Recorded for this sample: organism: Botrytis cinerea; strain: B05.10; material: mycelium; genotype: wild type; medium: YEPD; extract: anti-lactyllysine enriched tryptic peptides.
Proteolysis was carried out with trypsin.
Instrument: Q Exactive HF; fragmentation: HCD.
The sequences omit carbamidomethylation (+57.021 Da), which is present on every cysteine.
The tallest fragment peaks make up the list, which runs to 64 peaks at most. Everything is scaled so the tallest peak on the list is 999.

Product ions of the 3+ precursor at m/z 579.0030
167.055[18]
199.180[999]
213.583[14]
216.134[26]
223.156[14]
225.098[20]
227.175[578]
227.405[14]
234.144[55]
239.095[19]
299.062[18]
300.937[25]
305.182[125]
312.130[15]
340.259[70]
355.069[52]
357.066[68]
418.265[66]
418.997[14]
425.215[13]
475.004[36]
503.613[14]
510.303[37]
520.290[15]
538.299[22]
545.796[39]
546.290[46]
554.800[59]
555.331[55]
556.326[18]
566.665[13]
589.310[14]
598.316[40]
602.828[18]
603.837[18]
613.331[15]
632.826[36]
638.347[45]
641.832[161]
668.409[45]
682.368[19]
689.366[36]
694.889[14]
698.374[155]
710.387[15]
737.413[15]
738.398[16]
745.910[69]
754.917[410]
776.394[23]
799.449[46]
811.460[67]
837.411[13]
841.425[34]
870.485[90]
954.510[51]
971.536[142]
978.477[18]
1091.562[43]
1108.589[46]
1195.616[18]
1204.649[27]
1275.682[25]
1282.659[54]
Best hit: IILLSSHTAMLHLASK (99%)
Theoretical neutral mass: 1733.9862 Da | Precursor mass error: +0.6 ppm | Matched intensity: 84% | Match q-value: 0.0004
Fragment matches:
mz,ion
199.180,a2
216.134,y2-H2O
225.098,internal SH
227.175,b2
234.144,y2
305.182,y3
312.130,internal SSH
340.259,b3
418.265,y4
425.215,internal LSSH
503.613,y14³⁺
538.299,y5-NH3
545.796,y10-H2O²⁺
546.290,y10-NH3²⁺
554.800,y10²⁺
555.331,y5
589.310,y11-H2O²⁺
598.316,y11²⁺
632.826,y12-H2O²⁺
641.832,y12²⁺
668.409,y6
689.366,y13-H2O²⁺
698.374,y13²⁺
745.910,y14-H2O²⁺
754.917,y14²⁺
799.449,y7
811.460,y15²⁺
870.485,y8
954.510,y9-NH3
971.536,y9
1091.562,y10-NH3
1108.589,y10
1195.616,y11
1282.659,y12